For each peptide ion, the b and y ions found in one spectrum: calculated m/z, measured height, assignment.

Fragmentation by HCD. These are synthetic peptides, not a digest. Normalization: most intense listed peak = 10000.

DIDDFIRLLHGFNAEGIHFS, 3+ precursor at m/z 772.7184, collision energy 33
• 907.447 | 10000 <b16++>
• 390.177 | 9233 <y3>
• 1101.594 | 6743 <b9>
• 648.341 | 5273 <b11++>
• 963.989 | 4595 <b17++>
• 253.118 | 4480 <y2>
• 229.118 | 4460 <b2>
• 875.426 | 3396 <b7>
• 778.896 | 3125 <b13++>
• 987.005 | 3000 <y17++>
• 1078.495 | 2642 <y10>
• 988.510 | 2522 <b8>
• 619.830 | 2290 <b10++>
• 721.875 | 2074 <b12++>
• 560.283 | 2021 <y5>
• 929.492 | 2014 <y16++>
• 878.936 | 1943 <b15++>
• 459.172 | 1780 <b4>
• 874.405 | 1681 <y8>
• 760.362 | 1565 <y7>
• 608.281 | 1514 <y11++>
• 106.050 | 1243 <y1>

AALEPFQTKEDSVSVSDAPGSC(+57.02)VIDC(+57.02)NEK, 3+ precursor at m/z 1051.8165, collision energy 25
• 1278.545 | 10000 <y11>
• 639.776 | 9116 <y11++>
• 665.256 | 2499 <y5>
• 385.208 | 2406 <b4>
• 256.166 | 2386 <b3>
• 1349.582 | 1694 <y12>
• 550.229 | 1647 <y4>
• 1181.493 | 1366 <y10>
• 778.340 | 1364 <y6>
• 1464.609 | 1315 <y13>
• 1037.439 | 1245 <y8>
• 1385.121 | 1212 <y25++>
• 877.408 | 1211 <y7>
• 675.295 | 1132 <y12++>
• 1551.641 | 1100 <y14>
• 1124.471 | 792 <y9>
• 1875.897 | 777 <b18>
• 938.452 | 756 <b18++>
• 1230.600 | 656 <b11>
• 752.370 | 620 <b14++>
• 143.081 | 614 <b2>
• 1503.733 | 559 <b14>
• 629.329 | 462 <b6>

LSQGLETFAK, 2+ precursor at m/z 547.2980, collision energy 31
• 765.414 | 10000 <y7>
• 980.505 | 4761 <y9>
• 147.113 | 4419 <y1>
• 201.123 | 4414 <b2>
• 893.473 | 4026 <y8>
• 595.309 | 3870 <y5>
• 876.446 | 2798 <b8>
• 466.266 | 2389 <y4>
• 490.756 | 2328 <y9++>
• 708.393 | 2080 <y6>
• 218.150 | 1641 <y2>
• 447.240 | 1479 <y8++>
• 386.203 | 1099 <b4>
• 365.218 | 945 <y3>
• 329.182 | 827 <b3>

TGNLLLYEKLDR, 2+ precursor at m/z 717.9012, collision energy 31
• 936.515 | 10000 <y7>
• 823.431 | 7632 <y6>
• 273.119 | 6636 <b3>
• 1049.599 | 6138 <y8>
• 386.203 | 3425 <b4>
• 175.119 | 2327 <y1>
• 660.367 | 2177 <y5>
• 499.287 | 1664 <b5>
• 531.325 | 1561 <y4>
• 638.867 | 942 <y10++>
• 1162.683 | 929 <y9>
• 581.845 | 855 <y9++>
• 403.230 | 820 <y3>
• 525.303 | 775 <y8++>
• 159.076 | 698 <b2>
• 667.377 | 684 <y11++>
• 290.146 | 622 <y2>
• 468.761 | 536 <y7++>
• 612.372 | 486 <b6>
• 1260.683 | 363 <b11>
• 412.219 | 244 <y6++>
• 1032.572 | 216 <b9>
• 1276.726 | 194 <y10>
• 1145.656 | 167 <b10>
• 775.435 | 143 <b7>
• 904.477 | 125 <b8>
• 630.845 | 109 <b11++>
• 1333.747 | 96 <y11>

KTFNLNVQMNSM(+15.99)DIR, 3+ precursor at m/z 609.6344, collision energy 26
• 882.381 | 10000 <y7>
• 751.340 | 9741 <y6>
• 718.388 | 9067 <b6>
• 817.457 | 5312 <b7>
• 637.297 | 5034 <y5>
• 945.515 | 4727 <b8>
• 288.203 | 3958 <y2>
• 409.232 | 3657 <b7++>
• 604.345 | 2976 <b5>
• 1010.439 | 2971 <y8>
• 359.698 | 2942 <b6++>
• 491.261 | 1606 <b4>
• 550.265 | 1566 <y4>
• 175.119 | 1414 <y1>
• 441.694 | 1252 <y7++>
• 403.230 | 1134 <y3>
• 473.261 | 1065 <b8++>
• 1076.556 | 993 <b9>
• 319.152 | 883 <y5++>
• 505.723 | 838 <y8++>
• 376.174 | 782 <y6++>
• 555.258 | 776 <y9++>
• 538.781 | 703 <b9++>
• 377.218 | 553 <b3>
• 230.150 | 512 <b2>
• 639.319 | 475 <b11++>
• 302.676 | 433 <b5++>
• 1109.508 | 409 <y9>
• 1190.599 | 224 <b10>
• 770.350 | 166 <b13++>
• 612.279 | 164 <y10++>
• 595.803 | 117 <b10++>
• 275.636 | 104 <y4++>
• 668.821 | 84 <y11++>
• 1223.551 | 82 <y10>

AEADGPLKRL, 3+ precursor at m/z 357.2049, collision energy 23
• 435.264 | 10000 <y8++>
• 342.232 | 5308 <y6++>
• 499.785 | 4778 <y9++>
• 132.102 | 2544 <y1>
• 201.087 | 1700 <b2>
• 399.745 | 1531 <y7++>
• 683.456 | 707 <y6>
• 313.721 | 508 <y5++>
• 626.435 | 457 <y5>
• 529.382 | 432 <y4>
• 416.298 | 396 <y3>
• 798.483 | 371 <y7>
• 288.203 | 291 <y2>

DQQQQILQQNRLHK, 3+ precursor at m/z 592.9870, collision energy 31
• 703.405 | 10000 <y11++>
• 244.093 | 7837 <b2>
• 639.375 | 7798 <y10++>
• 575.346 | 5327 <y9++>
• 147.113 | 4465 <y1>
• 462.262 | 2329 <y7++>
• 923.517 | 1550 <y7>
• 1036.601 | 1442 <y8>
• 795.458 | 1334 <y6>
• 372.151 | 1288 <b3>
• 284.172 | 1276 <y2>
• 667.400 | 894 <y5>
• 397.256 | 847 <y3>
• 500.210 | 768 <b4>
• 1149.685 | 734 <y9>
• 398.233 | 565 <y6++>

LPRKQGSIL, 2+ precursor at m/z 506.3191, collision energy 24
• 440.772 | 10000 <b8++>
• 449.777 | 2837 <y8++>
• 384.230 | 1688 <b7++>
• 767.452 | 1246 <b7>
• 245.186 | 618 <y2>
• 623.399 | 511 <b5>
• 898.547 | 314 <y8>
• 495.340 | 242 <b4>
• 880.536 | 210 <b8>
• 680.420 | 193 <b6>
• 132.102 | 133 <y1>
• 367.245 | 132 <b3>
• 517.298 | 131 <y5>
• 645.393 | 128 <y6>
• 389.239 | 113 <y4>
• 211.144 | 80 <b2>
• 401.251 | 79 <y7++>

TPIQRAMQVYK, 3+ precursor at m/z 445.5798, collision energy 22
• 568.816 | 10000 <y9++>
• 617.342 | 9431 <y10++>
• 512.274 | 3644 <y8++>
• 199.108 | 1222 <b2>
• 513.282 | 1156 <b9++>
• 440.250 | 998 <b4>
• 147.113 | 765 <y1>
• 463.747 | 532 <b8++>
• 448.245 | 505 <y7++>
• 310.176 | 361 <y2>
• 537.303 | 259 <y4>
• 1025.556 | 233 <b9>
• 312.192 | 231 <b3>
• 409.245 | 207 <y3>
• 668.344 | 169 <y5>
• 399.718 | 157 <b7++>
• 334.198 | 149 <b6++>
• 298.679 | 130 <b5++>
• 798.429 | 75 <b7>

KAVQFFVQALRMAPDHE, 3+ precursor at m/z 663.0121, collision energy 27
• 148.060 | 10000 <y1>
• 851.958 | 6021 <b15++>
• 929.967 | 4312 <y16++>
• 780.885 | 3638 <y13++>
• 894.448 | 3572 <y15++>
• 844.914 | 3110 <y14++>
• 285.119 | 2654 <y2>
• 920.488 | 2411 <b16++>
• 707.351 | 2087 <y12++>
• 497.199 | 1797 <y4>
• 745.919 | 1504 <b13++>
• 200.139 | 1340 <b2>
• 299.208 | 1240 <b3>
• 584.282 | 737 <y10++>
• 633.817 | 691 <y11++>
• 721.403 | 689 <b6>
• 968.462 | 642 <y8>

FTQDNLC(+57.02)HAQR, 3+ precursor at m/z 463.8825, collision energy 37
• 511.274 | 10000 <y4>
• 671.304 | 9224 <y5>
• 374.215 | 8696 <y3>
• 175.119 | 4890 <y1>
• 303.178 | 3281 <y2>
• 1013.458 | 2776 <y8>
• 898.431 | 2360 <y7>
• 784.388 | 2349 <y6>
• 256.140 | 2238 <y4++>
• 336.156 | 2115 <y5++>
• 249.123 | 1271 <b2>
• 507.233 | 1130 <y8++>
• 392.698 | 1024 <y6++>
• 449.719 | 947 <y7++>
• 621.786 | 264 <y10++>
• 571.262 | 181 <y9++>
• 492.209 | 130 <b4>
• 606.252 | 103 <b5>
• 1141.517 | 62 <y9>

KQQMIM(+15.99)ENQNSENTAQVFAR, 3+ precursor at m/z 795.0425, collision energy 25
• 906.479 | 10000 <y8>
• 691.389 | 7944 <y6>
• 620.352 | 7271 <y5>
• 393.224 | 6504 <y3>
• 1122.554 | 5508 <y10>
• 629.344 | 5215 <b5>
• 574.265 | 4480 <b9++>
• 792.436 | 4456 <y7>
• 492.293 | 4429 <y4>
• 1236.597 | 3872 <y11>
• 1035.522 | 3867 <y9>
• 246.156 | 3616 <y2>
• 674.803 | 3362 <b11++>
• 846.869 | 3110 <b14++>
• 1147.523 | 2603 <b9>
• 631.287 | 2384 <b10++>
• 1019.465 | 2307 <b8>
• 776.379 | 2031 <b6>
• 905.422 | 1732 <b7>
• 385.219 | 1667 <b3>
• 175.119 | 1583 <y1>
• 682.831 | 1476 <y12++>
• 796.346 | 1356 <b13++>
• 1261.566 | 1185 <b10>
• 516.260 | 1130 <b4>
• 510.236 | 1064 <b8++>
• 739.324 | 1053 <b12++>
• 877.892 | 1028 <y15++>
• 882.388 | 988 <b15++>
• 946.417 | 834 <b16++>

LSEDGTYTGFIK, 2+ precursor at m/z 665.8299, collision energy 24
• 201.123 | 10000 <b2>
• 1001.494 | 7227 <y9>
• 1130.536 | 6694 <y10>
• 886.467 | 5879 <y8>
• 728.398 | 4880 <y6>
• 1217.568 | 4729 <y11>
• 565.334 | 4116 <y5>
• 445.193 | 4006 <b4>
• 609.288 | 3435 <y11++>
• 464.287 | 2820 <y4>
• 565.772 | 2781 <y10++>
• 147.113 | 2686 <y1>
• 260.197 | 2158 <y2>
• 829.445 | 1986 <y7>
• 330.166 | 1357 <b3>
• 407.265 | 682 <y3>
• 603.262 | 666 <b6>
• 502.214 | 650 <b5>
• 1071.463 | 350 <b10>
• 1184.547 | 319 <b11>
• 766.325 | 292 <b7>
• 867.373 | 184 <b8>
• 443.737 | 122 <y8++>
• 501.251 | 112 <y9++>
• 924.395 | 105 <b9>
• 364.703 | 46 <y6++>
• 415.226 | 46 <y7++>